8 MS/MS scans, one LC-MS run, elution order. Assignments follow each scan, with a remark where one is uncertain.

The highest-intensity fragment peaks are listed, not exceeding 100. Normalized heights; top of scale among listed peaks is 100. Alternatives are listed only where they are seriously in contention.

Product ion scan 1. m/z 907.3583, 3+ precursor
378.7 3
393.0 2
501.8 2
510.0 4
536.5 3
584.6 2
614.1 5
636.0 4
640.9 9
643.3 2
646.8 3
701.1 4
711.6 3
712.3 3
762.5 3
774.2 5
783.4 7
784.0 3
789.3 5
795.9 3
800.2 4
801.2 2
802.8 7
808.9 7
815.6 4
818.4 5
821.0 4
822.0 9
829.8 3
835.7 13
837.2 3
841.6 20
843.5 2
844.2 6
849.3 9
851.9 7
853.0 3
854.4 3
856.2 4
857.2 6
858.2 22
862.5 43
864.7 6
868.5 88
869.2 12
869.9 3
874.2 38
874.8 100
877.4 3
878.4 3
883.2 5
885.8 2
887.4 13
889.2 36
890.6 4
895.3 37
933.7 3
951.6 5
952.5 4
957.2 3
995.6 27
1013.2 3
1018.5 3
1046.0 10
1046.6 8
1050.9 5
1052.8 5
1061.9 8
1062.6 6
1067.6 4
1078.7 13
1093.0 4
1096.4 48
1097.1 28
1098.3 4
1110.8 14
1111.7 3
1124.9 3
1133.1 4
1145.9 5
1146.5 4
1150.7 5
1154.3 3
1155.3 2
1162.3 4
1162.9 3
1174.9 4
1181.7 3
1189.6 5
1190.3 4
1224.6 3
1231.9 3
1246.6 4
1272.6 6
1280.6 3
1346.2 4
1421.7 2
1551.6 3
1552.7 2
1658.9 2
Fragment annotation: 640.9 = y11++, 783.4 = y14++, 849.3 = y7, 851.9 = y15++, 874.8 = precursor-H3PO4+++, 887.4 = y16++, 995.6 = y18++, 1046.0 = y19++, 1050.9 = b20++, 1096.4 = y20++, 1154.3 = b11, 1155.3 = b11 isotope, 1189.6 = y22++, 1280.6 = y11
Candidate peptides:
1. S[+79.9663]SSSVTTSEAHPSTPC[+57.0215]SSDDSDLER via the M+1 peak (0.40)
2. SS[+79.9663]SSVTTSEAHPSTPC[+57.0215]SSDDSDLER via the M+1 peak (0.30)
3. SSS[+79.9663]SVTTSEAHPSTPC[+57.0215]SSDDSDLER via the M+1 peak (0.25)
Source protein: Vasodilator-stimulated phosphoprotein (Vasp, P70460)
Location: 317-341

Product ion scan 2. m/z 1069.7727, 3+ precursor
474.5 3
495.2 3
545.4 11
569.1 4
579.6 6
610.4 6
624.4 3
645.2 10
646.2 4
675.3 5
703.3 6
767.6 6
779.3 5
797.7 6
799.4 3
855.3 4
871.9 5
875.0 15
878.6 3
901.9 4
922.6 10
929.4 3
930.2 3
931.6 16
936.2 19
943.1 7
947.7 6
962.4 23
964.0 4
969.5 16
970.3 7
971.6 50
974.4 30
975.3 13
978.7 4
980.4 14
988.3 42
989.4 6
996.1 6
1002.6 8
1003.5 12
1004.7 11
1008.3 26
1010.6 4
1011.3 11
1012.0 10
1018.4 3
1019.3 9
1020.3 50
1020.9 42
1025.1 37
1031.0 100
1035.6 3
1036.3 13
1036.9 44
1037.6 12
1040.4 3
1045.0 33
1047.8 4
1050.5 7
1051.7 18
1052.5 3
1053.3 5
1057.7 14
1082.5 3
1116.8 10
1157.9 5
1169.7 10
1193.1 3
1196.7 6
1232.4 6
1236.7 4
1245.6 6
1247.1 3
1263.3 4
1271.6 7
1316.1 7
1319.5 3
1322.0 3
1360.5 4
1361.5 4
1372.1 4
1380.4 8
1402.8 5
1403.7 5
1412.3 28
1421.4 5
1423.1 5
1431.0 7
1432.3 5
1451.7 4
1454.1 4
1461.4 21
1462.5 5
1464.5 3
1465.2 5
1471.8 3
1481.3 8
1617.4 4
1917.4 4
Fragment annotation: 545.4 = y10++ or y5-H2O, 645.2 = y12++, 675.3 = y6-NH3, 875.0 = y16++, 901.9 = b17++, 936.2 = y26-H2O+++, 962.4 = a9, 971.6 = y9-NH3, 974.4 = y27+++, 988.3 = y9 or y18++, 1008.3 = y28+++, 1010.6 = b20-H3PO4++, 1019.3 = a10, 1020.3 = b11-H3PO4, 1036.9 = precursor-H3PO4+++, 1045.0 = y19++, 1232.4 = b12, 1360.5 = b14-H3PO4, 1361.5 = b14-H3PO4 isotope, 1412.3 = y27-H3PO4++ or y26++, 1432.3 = b28-H3PO4++, 1461.4 = y27++, 1481.3 = b28++
Candidate peptides:
1. ALTPDS[+79.9663]ASS[+79.9663]GANPESQEDAETPAKEDSDVK via the M+1 peak (0.25)
2. ALTPDS[+79.9663]AS[+79.9663]SGANPESQEDAETPAKEDSDVK via the M+1 peak (0.20)
3. ALT[+79.9663]PDSASS[+79.9663]GANPESQEDAETPAKEDSDVK via the M+1 peak (0.15)
4. ALT[+79.9663]PDSAS[+79.9663]SGANPESQEDAETPAKEDSDVK via the M+1 peak (0.15)
5. something else (0.25)

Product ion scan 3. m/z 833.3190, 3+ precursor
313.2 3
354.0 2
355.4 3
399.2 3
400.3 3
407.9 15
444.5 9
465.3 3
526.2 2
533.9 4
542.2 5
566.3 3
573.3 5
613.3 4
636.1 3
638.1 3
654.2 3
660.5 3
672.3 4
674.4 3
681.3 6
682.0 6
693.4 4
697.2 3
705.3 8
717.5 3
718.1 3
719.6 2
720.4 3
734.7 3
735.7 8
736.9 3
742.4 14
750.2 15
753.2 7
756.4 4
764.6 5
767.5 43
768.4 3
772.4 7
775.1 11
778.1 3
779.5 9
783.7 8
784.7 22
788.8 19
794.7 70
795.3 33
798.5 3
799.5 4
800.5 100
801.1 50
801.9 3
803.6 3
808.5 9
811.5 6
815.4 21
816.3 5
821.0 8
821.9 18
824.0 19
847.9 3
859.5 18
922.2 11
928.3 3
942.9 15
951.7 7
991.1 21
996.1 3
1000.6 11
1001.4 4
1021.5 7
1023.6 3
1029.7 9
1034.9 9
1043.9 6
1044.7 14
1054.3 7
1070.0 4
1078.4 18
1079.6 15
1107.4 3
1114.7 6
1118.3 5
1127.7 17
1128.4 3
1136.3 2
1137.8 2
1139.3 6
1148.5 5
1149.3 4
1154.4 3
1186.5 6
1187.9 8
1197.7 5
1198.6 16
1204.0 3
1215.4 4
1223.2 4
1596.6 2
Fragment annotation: 407.9 = y7++, 444.5 = y3, 613.3 = b5, 681.3 = y12++, 735.7 = b14-H3PO4++, 753.2 = b7-H3PO4, 767.5 = y14++, 784.7 = b14++, 795.3 = y21+++, 800.5 = precursor-H3PO4+++, 824.0 = y15++, 859.5 = y16++, 942.9 = y17++, 1000.6 = y18++, 1021.5 = b9, 1034.9 = b20-H3PO4++ or y19-H2O++, 1043.9 = y19++, 1078.4 = y20-H3PO4++, 1127.7 = y20++, 1136.3 = b10
Candidate peptides:
1. NES[+79.9663]SDS[+79.9663]ALGDSESEDTGPDIRR via the M+1 peak (0.70)
2. NESS[+79.9663]DS[+79.9663]ALGDSESEDTGPDIRR via the M+1 peak (0.25)
Source protein: Folliculin-interacting protein 1 (Fnip1, Q68FD7)
Location: 935-956

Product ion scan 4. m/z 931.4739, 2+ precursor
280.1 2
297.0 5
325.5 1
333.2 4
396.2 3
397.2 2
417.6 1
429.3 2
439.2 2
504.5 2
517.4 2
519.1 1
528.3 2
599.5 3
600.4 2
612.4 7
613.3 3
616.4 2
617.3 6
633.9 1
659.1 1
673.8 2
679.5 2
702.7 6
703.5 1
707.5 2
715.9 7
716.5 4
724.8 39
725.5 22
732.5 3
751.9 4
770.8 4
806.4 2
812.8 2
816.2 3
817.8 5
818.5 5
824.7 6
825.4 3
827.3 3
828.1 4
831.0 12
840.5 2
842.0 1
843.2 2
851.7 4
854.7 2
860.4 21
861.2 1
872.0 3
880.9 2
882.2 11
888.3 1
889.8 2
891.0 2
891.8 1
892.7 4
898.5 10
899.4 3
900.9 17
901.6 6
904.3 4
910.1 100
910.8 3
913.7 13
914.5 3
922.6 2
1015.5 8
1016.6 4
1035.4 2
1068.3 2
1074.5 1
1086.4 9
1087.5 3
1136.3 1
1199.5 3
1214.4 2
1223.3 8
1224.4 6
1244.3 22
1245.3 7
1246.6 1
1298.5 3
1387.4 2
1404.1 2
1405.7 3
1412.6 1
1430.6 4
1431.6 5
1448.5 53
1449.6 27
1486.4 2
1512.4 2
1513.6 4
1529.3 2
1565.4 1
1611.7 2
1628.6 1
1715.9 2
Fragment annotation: 297.0 = b3-H2O, 333.2 = y3, 396.2 = b4-H2O, 616.4 = y6, 724.8 = y15++, 827.3 = y9, 860.4 = y18++, 1015.5 = y11, 1016.6 = y11 isotope, 1086.4 = y12, 1087.5 = y12 isotope, 1223.3 = y13, 1224.4 = y13 isotope, 1430.6 = y15-H2O, 1431.6 = y15-NH3, 1448.5 = y15, 1449.6 = y15 isotope, 1512.4 = b16-NH3, 1715.9 = b18
Candidate peptides:
1. [+43.0058]-VATVPQHATSGPGPADVSK (0.85)
2. something else (0.15)
Molecular formula: C79H128N24O28
Monoisotopic mass: 1860.9330 Da
Backbone bonds with an ion: 9 of 18
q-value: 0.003
Source protein: Filamin-A (Flna, Q8BTM8)
Location: 2541-2559

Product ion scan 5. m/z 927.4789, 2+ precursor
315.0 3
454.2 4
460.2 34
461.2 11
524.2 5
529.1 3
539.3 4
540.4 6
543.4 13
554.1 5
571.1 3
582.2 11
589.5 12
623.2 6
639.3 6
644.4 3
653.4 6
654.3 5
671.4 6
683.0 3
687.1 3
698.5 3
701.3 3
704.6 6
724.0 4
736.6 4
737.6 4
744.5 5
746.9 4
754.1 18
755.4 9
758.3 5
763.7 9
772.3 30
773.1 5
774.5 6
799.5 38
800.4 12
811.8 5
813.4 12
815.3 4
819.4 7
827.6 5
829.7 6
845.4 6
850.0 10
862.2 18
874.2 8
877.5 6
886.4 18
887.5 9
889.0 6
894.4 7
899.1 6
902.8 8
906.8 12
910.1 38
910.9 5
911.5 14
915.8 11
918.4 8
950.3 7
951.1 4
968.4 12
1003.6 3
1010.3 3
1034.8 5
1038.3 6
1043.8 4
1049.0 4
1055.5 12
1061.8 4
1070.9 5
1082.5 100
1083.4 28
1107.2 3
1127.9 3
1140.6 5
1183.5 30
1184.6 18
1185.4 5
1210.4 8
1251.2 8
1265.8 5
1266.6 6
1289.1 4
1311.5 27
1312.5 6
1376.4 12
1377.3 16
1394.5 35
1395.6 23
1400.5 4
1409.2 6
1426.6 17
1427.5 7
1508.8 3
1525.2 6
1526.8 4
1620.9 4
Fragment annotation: 460.2 = y4, 461.2 = y4 isotope, 543.4 = b5, 571.1 = y5-H2O, 582.2 = b6-H2O, 589.5 = y5, 671.4 = b7, 744.5 = a8, 754.1 = b8-H2O, 755.4 = b8-NH3, 763.7 = y15++, 772.3 = b8, 799.5 = y7, 800.4 = y7 isotope, 886.4 = y8, 887.5 = y8 isotope, 950.3 = b10-H2O, 951.1 = b10-H2O isotope, 968.4 = b10, 1055.5 = b11, 1082.5 = y10, 1083.4 = y10 isotope, 1183.5 = y11, 1184.6 = y11 isotope, 1265.8 = b13, 1311.5 = y13, 1312.5 = y13 isotope, 1394.5 = b14, 1395.6 = b14 isotope, 1426.6 = y14, 1427.5 = y14 isotope, 1620.9 = b16
Candidate peptides:
1. LSQVN[+0.9840]GATPVSPIEPESK (0.98)
Molecular formula: C80H132N20O30
Monoisotopic mass: 1852.9418 Da
Backbone bonds with an ion: 10 of 17
Source protein: Myb-binding protein 1A (Mybbp1a, Q7TPV4)
Location: 1270-1287

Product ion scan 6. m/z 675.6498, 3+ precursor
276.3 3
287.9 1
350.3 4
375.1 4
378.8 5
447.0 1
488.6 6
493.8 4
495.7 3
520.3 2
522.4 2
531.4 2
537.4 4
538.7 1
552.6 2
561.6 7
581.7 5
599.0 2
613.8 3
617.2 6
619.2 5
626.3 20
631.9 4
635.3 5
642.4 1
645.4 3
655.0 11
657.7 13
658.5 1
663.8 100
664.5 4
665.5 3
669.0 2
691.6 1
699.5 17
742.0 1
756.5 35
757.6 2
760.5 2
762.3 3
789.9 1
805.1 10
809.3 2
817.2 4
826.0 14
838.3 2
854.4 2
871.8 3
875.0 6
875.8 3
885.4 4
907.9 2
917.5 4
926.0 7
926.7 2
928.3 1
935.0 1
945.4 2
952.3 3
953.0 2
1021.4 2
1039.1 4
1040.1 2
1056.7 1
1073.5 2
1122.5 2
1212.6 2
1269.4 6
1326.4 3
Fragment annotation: 276.3 = y2, 350.3 = y6++, 375.1 = y3, 378.8 = y7++, 493.8 = y9++, 520.3 = b9++, 537.4 = y10++, 626.3 = b11-H2O++, 635.3 = b11++, 655.0 = b12-H2O++ or b12-NH3++, 663.8 = b12++, 699.5 = y6, 756.5 = y7, 757.6 = y7 isotope, 805.1 = b7, 826.0 = b15++, 885.4 = y8, 926.0 = b17++, 952.3 = b8, 1073.5 = y10, 1269.4 = b11, 1326.4 = b12
Candidate peptides:
1. [+43.0058]-AADKDTC[+57.0215]FSTEGPNLVTR (0.80)
2. something else (0.20)

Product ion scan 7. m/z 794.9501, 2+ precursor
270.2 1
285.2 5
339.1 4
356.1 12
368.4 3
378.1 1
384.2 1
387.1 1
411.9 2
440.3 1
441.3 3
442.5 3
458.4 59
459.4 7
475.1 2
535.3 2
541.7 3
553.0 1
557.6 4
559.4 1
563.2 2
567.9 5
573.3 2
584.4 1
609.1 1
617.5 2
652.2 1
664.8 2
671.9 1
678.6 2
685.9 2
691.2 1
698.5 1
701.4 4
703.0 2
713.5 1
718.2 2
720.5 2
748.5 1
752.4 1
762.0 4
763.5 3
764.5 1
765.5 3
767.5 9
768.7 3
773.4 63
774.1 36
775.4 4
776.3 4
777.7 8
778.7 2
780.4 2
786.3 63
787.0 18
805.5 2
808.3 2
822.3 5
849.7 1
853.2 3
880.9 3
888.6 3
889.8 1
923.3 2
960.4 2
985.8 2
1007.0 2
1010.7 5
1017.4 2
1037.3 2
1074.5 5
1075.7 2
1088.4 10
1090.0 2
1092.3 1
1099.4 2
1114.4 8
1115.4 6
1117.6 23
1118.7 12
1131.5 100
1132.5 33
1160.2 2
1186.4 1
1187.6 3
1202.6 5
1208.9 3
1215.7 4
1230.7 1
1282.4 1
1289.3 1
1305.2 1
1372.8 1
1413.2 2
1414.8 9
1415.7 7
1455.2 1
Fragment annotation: 285.2 = b3, 356.1 = b4, 441.3 = y4-NH3, 458.4 = y4, 459.4 = y4 isotope, 567.9 = y10++, 617.5 = y11++, 767.5 = y7, 768.7 = y7 isotope, 786.3 = precursor-H2O++, 822.3 = b8, 1117.6 = y10-NH3, 1118.7 = y10-NH3 isotope, 1131.5 = b11, 1132.5 = b11 isotope, 1202.6 = b12, 1215.7 = y11-H2O, 1414.8 = b14, 1415.7 = b14 isotope
Candidate peptides:
1. [+43.0058]-AAVAVPNRPPDAVLR (0.85)
2. something else (0.15)
Molecular formula: C69H117N23O20
Monoisotopic mass: 1587.8845 Da
Backbone bonds with an ion: 7 of 14
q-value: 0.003
Source protein: Peroxisomal multifunctional enzyme type 2 (Hsd17b4, P51660)
Location: 479-493

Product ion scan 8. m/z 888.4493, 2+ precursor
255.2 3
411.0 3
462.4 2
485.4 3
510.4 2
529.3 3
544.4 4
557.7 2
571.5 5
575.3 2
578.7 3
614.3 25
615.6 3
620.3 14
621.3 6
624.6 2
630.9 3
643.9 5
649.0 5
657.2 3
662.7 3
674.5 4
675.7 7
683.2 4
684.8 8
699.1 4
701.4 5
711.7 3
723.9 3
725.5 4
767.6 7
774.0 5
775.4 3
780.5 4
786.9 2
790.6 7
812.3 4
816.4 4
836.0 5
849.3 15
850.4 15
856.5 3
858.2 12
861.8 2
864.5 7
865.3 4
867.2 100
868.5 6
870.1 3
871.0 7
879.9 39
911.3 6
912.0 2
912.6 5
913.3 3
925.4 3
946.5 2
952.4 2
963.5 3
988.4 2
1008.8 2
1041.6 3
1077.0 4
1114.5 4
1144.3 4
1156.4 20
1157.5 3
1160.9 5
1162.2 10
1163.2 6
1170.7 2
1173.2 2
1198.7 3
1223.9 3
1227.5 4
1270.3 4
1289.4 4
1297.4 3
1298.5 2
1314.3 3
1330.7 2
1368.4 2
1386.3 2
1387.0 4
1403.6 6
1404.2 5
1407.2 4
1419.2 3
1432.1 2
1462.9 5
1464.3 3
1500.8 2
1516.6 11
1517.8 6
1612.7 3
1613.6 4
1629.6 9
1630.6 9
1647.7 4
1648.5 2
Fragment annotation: 462.4 = y4, 614.3 = b5, 620.3 = y6, 621.3 = y6 isotope, 684.8 = b14-NH3++ or b14-H2O++, 864.5 = y8, 865.3 = y8 isotope, 1041.6 = b10, 1156.4 = b11, 1157.5 = b11 isotope, 1162.2 = y12, 1163.2 = y12 isotope, 1227.5 = b12, 1516.6 = b15, 1612.7 = b16-NH3, 1629.6 = b16, 1630.6 = b16 isotope
Candidate peptides:
1. [+43.0058]-TSILRPGGSEDASAMLK (0.85)
2. something else (0.15)
Molecular formula: C73H126N22O27S
Monoisotopic mass: 1774.8883 Da
Backbone bonds with an ion: 8 of 16
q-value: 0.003
Source protein: Thimet oligopeptidase (Thop1, Q8C1A5)
Location: 643-659

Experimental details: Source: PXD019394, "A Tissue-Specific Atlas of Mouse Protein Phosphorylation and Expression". organism=Mus musculus. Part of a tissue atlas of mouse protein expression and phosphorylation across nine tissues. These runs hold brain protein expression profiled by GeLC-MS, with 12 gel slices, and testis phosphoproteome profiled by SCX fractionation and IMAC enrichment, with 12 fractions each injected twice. Recorded for this sample: run type: fraction series; material: testis; extract: phosphopeptides, SCX-IMAC enrichment; fraction: 6. The proteins had been digested by trypsin. Fragmentation was carried out by CID, with LTQ Orbitrap as the instrument. MS2 resolution: low (0.5 m/z tolerance).